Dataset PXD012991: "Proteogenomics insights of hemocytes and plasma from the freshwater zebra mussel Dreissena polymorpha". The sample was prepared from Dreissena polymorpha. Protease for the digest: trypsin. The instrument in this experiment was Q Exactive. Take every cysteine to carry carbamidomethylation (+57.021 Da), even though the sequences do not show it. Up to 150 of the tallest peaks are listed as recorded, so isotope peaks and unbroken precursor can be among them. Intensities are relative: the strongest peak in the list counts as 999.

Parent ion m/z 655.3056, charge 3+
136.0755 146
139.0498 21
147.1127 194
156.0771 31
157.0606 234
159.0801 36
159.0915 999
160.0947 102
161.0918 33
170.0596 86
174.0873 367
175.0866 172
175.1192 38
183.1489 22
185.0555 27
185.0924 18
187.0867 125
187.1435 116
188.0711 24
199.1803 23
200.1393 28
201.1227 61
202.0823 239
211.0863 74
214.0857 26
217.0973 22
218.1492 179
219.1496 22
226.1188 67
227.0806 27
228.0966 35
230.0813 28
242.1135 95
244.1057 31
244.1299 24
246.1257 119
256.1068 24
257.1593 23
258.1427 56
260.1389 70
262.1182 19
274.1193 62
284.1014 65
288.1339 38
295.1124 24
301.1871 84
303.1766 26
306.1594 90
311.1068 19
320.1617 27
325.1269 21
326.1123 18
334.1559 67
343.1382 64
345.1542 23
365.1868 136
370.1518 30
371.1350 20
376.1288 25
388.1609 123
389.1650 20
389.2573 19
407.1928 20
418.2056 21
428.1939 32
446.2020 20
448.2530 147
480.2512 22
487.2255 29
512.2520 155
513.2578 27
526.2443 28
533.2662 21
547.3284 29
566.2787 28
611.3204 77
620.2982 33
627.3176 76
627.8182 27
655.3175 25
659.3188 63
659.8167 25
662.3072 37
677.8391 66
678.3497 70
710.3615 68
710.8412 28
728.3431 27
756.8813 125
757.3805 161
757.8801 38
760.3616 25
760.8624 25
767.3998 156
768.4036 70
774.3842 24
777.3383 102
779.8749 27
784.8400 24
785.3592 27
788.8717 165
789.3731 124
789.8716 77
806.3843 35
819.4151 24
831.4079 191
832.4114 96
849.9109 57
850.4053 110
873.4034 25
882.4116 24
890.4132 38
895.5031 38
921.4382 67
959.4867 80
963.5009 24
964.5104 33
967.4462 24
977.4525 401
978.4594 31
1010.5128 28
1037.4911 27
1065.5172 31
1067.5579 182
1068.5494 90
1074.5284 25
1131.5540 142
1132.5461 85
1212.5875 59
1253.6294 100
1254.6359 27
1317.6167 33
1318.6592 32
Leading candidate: NSWGTTWGDKGYVFM(+15.99)AK
Match confidence: 0.80
Competing matches: NSWGTTWGDKGYVYMAK (prob. 0.20)
The evidence is split between these peptides.
Neutral mass: 1962.895 Da
Peak annotations for the leading candidate:
* 136.0755 = immonium Y
* 147.1127 = y1
* 159.0915 = immonium W
* 160.0947 = immonium W iso1
* 174.0873 = a2
* 185.0555 = b2-NH3
* 200.1393 = y2-H2O
* 201.1227 = y2-NH3
* 202.0823 = b2
* 218.1492 = y2
* 244.1057 = int. WG
* 244.1299 = int. DK
* 246.1257 = int. SW-CO
* 256.1068 = int. SW-H2O
* 260.1389 = int. TW-CO
* 274.1193 = int. SW
* 288.1339 = int. TW
* 295.1124 = int. FM(+15.99)
* 301.1871 = y3-CH4SO
* 306.1594 = y5++
* 320.1617 = int. GYV
* 345.1542 = int. WGT
* 365.1868 = y3
* 370.1518 = b3-H2O
* 371.1350 = b3-NH3
* 388.1609 = b3
* 389.1650 = b3 iso1
* 446.2020 = int. WGTT
* 448.2530 = y4-CH4SO
* 480.2512 = y8++
* 487.2255 = int. WGDK
* 512.2520 = y4
* 513.2578 = y4 iso1
* 566.2787 = y10++
* 611.3204 = y5
* 627.3176 = y11-CH4SO++
* 627.8182 = y11-CH4SO++ iso1
* 659.3188 = y11++
* 659.8167 = y11++ iso1
* 756.8813 = y14-CH4SO++
* 757.3805 = y14-CH4SO++ iso1
* 757.8801 = y14-CH4SO++ iso2
* 760.3616 = y13++
* 760.8624 = y13++ iso1
* 774.3842 = y6
* 779.8749 = y14-H2O++
* 788.8717 = y14++
* 789.3731 = y14++ iso1
* 789.8716 = y14++ iso2
* 831.4079 = y7
* 832.4114 = y7 iso1
* 873.4034 = y15-NH3++
* 895.5031 = y8-CH4SO
* 1074.5284 = y9
* 1131.5540 = y10
* 1253.6294 = y11-CH4SO
* 1254.6359 = y11-CH4SO iso1
* 1317.6167 = y11